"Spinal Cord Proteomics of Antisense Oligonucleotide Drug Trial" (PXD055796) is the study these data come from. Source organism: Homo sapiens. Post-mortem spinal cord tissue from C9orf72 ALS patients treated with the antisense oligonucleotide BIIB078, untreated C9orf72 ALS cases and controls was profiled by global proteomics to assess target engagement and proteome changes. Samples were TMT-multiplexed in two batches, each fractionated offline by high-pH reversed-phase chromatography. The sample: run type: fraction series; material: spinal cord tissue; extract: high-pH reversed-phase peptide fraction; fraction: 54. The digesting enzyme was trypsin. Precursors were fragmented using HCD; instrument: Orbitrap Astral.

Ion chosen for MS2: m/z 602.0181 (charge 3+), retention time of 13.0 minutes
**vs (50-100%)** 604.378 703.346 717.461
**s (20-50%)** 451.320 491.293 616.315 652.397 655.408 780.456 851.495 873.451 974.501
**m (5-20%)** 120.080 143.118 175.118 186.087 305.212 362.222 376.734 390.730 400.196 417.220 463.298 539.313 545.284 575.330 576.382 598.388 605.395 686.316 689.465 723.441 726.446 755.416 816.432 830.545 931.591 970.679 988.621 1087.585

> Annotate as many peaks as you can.
175.118 (y1); 305.212 (tag ion); 400.196 (y3-17); 417.220 (y3); 463.298 (a1); 491.293 (b1); 545.284 (y4); 576.382 (a2); 604.378 (b2); 616.315 (y5); 686.316 (y6-17); 689.465 (a3); 703.346 (y6); 717.461 (b3); 816.432 (y7); 830.545 (b4); 873.451 (y8); 931.591 (b5); 974.501 (y9); 988.621 (b6); 1087.585 (y10)

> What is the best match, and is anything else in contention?
[TMTpro]-WLLLTGISAQQNR
Estimated confidence: very high

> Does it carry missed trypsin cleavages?
No.